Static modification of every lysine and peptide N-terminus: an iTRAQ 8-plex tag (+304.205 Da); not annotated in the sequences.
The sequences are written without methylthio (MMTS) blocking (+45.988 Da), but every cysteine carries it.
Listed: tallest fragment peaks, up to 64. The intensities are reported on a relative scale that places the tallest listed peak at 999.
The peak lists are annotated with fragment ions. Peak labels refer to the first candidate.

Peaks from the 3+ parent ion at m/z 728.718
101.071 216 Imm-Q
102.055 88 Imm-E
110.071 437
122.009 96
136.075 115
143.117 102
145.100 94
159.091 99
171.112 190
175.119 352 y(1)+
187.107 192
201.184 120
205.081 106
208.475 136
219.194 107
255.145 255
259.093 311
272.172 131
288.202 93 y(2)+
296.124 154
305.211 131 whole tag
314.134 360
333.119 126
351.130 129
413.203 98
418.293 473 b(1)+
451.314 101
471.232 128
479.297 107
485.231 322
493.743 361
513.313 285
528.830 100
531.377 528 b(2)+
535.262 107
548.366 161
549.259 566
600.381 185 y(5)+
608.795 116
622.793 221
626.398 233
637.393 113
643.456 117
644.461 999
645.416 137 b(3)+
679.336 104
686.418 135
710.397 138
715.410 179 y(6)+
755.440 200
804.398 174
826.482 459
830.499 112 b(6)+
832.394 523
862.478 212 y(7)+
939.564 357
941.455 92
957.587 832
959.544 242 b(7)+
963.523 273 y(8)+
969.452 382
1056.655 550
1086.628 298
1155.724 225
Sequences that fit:
1. IINAGGECLTFDQLALR 99%
Modified residues: only the fixed ones; Molecular formula: C88[13C]7H158N25[15N]O28S2; Calculated monoisotopic mass: 2183.1385 Da; Explained intensity: 21%; Precursor neutral mass: 2183.132 Da

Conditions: The sample was prepared from Triticum aestivum. Sample details: strain: near-isogenic line pair qDSI.4B.1-8; material: flag leaf; time: 7 days after anthesis; fraction: 8. Proteins were cut into peptides with trypsin. Recorded on Q Exactive HF.